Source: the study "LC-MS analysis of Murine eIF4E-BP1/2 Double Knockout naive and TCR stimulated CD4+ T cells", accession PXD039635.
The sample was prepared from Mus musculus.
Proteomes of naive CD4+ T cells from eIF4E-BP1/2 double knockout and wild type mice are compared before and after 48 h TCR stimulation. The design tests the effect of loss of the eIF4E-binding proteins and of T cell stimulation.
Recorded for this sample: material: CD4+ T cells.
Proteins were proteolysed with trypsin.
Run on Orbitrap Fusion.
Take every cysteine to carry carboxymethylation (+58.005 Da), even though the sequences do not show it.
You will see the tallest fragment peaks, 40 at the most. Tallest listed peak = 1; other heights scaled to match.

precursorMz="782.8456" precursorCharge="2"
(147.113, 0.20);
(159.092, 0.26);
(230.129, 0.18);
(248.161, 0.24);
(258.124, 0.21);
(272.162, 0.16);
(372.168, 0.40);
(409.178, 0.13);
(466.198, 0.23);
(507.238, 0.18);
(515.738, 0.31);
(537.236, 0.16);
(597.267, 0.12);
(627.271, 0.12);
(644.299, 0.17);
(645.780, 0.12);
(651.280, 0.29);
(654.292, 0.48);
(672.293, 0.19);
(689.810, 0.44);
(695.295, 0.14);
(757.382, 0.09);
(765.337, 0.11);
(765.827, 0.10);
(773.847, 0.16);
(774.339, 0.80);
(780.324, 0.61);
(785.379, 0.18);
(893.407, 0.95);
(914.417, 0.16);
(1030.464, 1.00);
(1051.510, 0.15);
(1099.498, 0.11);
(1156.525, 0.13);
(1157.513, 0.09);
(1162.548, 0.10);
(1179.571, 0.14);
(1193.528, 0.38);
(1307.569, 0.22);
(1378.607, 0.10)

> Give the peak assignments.
147.113 y1
159.092 Imm-W
230.129 a2
248.161 y2
258.124 b2
372.168 b3
409.178 y3
466.198 y4
515.738 y9(2+)
537.236 y5
597.267 y10(2+)
644.299 a5
645.780 y11-NH3(2+)
651.280 y6
654.292 y11(2+)
672.293 b5
689.810 y12(2+)
757.382 a6
773.847 parent-H2O(2+)
774.339 parent-NH3(2+)
780.324 y7
785.379 b6
893.407 y8
914.417 b7
1030.464 y9
1099.498 b9
1156.525 b10
1193.528 y10
1307.569 y11
1378.607 y12

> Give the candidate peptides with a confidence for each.
WANYHLENAGCTK
Estimated confidence: 0.99

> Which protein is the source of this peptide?
Plastin-2 (Lcp1, Q61233), residues 273 to 285.

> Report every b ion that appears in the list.
b2, b3, b5, b6, b7, b9 and b10.

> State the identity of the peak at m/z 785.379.
Ion b6 is the peak at m/z 785.379: the first 6 residues (WANYHL), charge 1+.

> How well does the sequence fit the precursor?
Calculated m/z: 782.8461; error: -0.6 ppm.